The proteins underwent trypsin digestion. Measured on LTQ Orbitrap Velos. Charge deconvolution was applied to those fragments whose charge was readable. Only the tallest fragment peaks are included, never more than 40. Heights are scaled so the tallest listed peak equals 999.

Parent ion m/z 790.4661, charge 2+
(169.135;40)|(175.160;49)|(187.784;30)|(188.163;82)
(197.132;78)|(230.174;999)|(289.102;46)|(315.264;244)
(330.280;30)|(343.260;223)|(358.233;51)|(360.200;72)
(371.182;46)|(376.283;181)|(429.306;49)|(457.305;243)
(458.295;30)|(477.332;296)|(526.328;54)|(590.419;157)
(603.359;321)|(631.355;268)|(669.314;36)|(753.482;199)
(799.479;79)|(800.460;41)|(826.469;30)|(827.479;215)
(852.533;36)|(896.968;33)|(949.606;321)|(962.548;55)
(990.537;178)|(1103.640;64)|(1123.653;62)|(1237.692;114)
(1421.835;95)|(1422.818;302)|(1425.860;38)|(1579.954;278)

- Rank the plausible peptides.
    (tmt)-INC(pam)PVYITK(tmt): 99%

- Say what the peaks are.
  whole tag	230.174
a(3)	603.359
y(6)	949.606
y(2)	477.332
prec	1579.954
b(3)	631.355
a(1)	315.264
b(2)	457.305
b(1)	343.260
b(5)	827.479
y(4)	753.482
y(1)	376.283
b(6)	990.537
y(3)	590.419
y(8)	1237.692
a(5)	799.479
int(PV)	197.132
int(PVY)	360.200
b(7)	1103.640
y(7)	1123.653
a(6)	962.548
a(2)	429.306
int(NC(pam))	289.102
int(C(pam)PV)	371.182
int(PV-CO)	169.135

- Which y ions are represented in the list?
  y1, y2, y3, y4, y6, y7 and y8.